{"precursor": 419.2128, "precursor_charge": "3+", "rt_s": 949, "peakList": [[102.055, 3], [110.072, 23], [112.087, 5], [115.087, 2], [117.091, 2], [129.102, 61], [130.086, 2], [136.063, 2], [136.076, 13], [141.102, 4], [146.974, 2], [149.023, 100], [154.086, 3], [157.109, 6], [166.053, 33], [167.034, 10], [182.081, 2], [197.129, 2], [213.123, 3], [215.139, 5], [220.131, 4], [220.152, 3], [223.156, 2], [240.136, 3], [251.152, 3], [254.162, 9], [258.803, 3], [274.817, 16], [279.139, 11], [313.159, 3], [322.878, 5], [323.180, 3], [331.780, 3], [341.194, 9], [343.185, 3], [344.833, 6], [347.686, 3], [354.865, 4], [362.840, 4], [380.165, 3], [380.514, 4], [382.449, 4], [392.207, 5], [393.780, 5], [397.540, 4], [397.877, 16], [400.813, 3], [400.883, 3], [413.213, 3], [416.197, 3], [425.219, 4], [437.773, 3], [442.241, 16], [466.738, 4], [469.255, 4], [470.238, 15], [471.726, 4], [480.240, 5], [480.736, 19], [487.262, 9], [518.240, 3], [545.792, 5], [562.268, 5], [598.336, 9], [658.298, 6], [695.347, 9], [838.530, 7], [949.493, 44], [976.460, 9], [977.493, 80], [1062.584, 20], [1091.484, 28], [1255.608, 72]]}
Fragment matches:
102.055 → imm. E
110.072 → imm. H
112.087 → imm. R-NH3
166.053 → y1
215.139 → y2-CH4SO
254.162 → b2
279.139 → y2
323.180 → b3-H2O
341.194 → b3
347.686 → b6-H2O++
397.877 → p-CH4SO+++
413.213 → p-H2O+++
416.197 → y3
442.241 → a4
470.238 → b4
480.240 → b8-H2O++
480.736 → b8-NH3++
545.792 → b9++
598.336 → b5
658.298 → y5
695.347 → b6-NH3
949.493 → a8
977.493 → b8
Proposed peptide: RPSEKNQHIM(ox)
Reliability: 99%
Mods: oxidation on M10
Monoisotopic mass: 1254.6139 Da
Precursor mass error: +2.1 ppm
Matched intensity: 41%
Observed mass: 1254.617 Da
Order taken from the database: R1-P2, N6-Q7

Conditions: The sample material stems from Homo sapiens. Sample conditions: extract: MHC class I immunoprecipitated peptides. Peptides analyzed as is, no protease digest. The instrument used was orbitrap.